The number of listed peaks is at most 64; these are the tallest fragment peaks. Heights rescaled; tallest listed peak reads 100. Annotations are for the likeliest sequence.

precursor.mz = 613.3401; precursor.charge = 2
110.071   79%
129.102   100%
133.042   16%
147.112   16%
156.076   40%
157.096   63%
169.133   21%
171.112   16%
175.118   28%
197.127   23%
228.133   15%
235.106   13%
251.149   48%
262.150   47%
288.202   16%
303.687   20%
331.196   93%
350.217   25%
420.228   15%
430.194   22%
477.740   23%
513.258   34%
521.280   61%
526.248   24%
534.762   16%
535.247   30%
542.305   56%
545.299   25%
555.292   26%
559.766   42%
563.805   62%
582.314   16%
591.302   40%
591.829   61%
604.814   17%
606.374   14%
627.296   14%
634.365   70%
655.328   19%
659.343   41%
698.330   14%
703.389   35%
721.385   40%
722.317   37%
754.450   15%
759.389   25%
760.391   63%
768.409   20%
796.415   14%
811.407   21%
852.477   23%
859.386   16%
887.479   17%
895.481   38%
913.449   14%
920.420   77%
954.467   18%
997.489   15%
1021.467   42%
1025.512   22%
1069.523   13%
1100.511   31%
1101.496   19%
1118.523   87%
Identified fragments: nothing assigned
Possible identities: no peptide assigned

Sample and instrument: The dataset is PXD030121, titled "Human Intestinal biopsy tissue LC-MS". Sample origin: Homo sapiens. The sample: material: colon biopsy tissue; clinical group: severe ulcerative colitis; treatment: none (no infliximab history). The enzyme used for digestion was trypsin. These are HCD spectra acquired on Orbitrap Exploris 480.